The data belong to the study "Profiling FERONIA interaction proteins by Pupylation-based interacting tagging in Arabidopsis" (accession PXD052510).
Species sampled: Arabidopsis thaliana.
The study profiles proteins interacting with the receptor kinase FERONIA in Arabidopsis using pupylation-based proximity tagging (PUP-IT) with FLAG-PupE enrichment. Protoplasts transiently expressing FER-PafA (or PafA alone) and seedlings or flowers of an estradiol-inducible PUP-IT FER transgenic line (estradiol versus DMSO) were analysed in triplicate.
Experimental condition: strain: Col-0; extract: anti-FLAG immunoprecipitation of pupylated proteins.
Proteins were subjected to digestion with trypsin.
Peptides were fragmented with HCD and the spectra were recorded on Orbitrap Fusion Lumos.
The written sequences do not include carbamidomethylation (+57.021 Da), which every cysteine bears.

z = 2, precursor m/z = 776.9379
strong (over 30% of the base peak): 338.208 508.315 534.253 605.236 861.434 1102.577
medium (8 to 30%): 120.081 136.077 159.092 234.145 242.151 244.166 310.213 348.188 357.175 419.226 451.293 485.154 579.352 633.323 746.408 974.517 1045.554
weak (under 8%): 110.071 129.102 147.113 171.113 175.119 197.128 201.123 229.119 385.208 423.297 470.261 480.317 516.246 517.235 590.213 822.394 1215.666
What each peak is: {"147.113": "y1 +K", "234.145": "y2 +S", "348.188": "y3 +N", "419.226": "y4 +A", "534.253": "y5 +D", "633.323": "y6 +V", "746.408": "y7 +L", "861.434": "y8 +D", "974.517": "y9 +I", "1045.554": "y10 +A", "1102.577": "y11 +G", "1215.666": "y12 +L", "338.208": "b3 +(pyro)-QLI", "451.293": "b4 +L", "508.315": "b5 +G", "579.352": "b6 +A", "129.102": "y1-H2O", "516.246": "y5-H2O", "197.128": "a2", "310.213": "a3", "423.297": "a4", "480.317": "a5", "171.113": "LG internal", "201.123": "ID-CO internal", "229.119": "ID internal", "242.151": "LGA internal", "357.175": "GAID internal"}
Match: (pyro)-QLILGAIDLVDANSK, probability 99%
Calculated monoisotopic mass: 1551.8508 Da
Stretches of unproven order: Q1-I3